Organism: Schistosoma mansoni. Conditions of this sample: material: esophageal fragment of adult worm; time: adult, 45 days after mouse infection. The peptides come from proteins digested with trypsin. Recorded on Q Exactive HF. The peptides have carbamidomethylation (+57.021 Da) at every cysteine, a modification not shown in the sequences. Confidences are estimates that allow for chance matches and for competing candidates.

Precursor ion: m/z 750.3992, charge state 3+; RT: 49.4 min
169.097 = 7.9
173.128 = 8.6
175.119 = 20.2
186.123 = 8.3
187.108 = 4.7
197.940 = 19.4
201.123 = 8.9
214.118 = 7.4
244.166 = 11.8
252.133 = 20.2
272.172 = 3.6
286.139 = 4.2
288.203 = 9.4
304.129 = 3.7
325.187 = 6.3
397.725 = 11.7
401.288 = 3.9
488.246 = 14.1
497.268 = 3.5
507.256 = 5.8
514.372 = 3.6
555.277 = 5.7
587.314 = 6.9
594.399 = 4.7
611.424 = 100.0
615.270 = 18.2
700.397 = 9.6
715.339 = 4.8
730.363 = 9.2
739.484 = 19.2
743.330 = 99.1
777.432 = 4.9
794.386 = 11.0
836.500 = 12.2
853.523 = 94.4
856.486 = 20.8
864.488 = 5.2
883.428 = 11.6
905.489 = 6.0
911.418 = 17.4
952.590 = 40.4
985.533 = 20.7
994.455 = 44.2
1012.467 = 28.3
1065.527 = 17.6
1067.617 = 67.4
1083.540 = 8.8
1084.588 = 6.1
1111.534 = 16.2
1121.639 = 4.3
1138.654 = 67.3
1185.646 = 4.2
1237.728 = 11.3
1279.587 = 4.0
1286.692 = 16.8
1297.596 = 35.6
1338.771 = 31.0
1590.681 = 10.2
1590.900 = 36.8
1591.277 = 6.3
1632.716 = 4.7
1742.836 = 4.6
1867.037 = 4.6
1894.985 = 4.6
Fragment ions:
* 169.097 = int PA
* 173.128 = int TV-CO
* 175.119 = y1
* 186.123 = int VN-CO
* 201.123 = int TV
* 214.118 = int VN
* 286.139 = int VAD
* 288.203 = y2
* 401.288 = y3
* 514.372 = y4
* 555.277 = int PATVAD
* 594.399 = y5-NH3
* 611.424 = y5
* 615.270 = b5
* 715.339 = a6
* 739.484 = y6
* 743.330 = b6
* 836.500 = y7-NH3
* 853.523 = y7
* 883.428 = a8
* 911.418 = b8
* 952.590 = y8
* 994.455 = b9-H2O
* 1012.467 = b9
* 1067.617 = y9
* 1083.540 = a10
* 1111.534 = b10
* 1121.639 = y10-NH3
* 1138.654 = y10
* 1237.728 = y11
* 1279.587 = b12-H2O
* 1297.596 = b12
* 1338.771 = y12
Candidate peptides:
1. AEREEQPATVADVNQPLLIR (prob. 0.99)
Monoisotopic mass: 2248.1812 Da
Matched intensity: 72%
Bond coverage: 14 of 19
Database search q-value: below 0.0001
Protein match: E3 ubiquitin-protein ligase PPP1R11 (G4M0N4)
Residues: 11-30
Observed mass: 2248.176 Da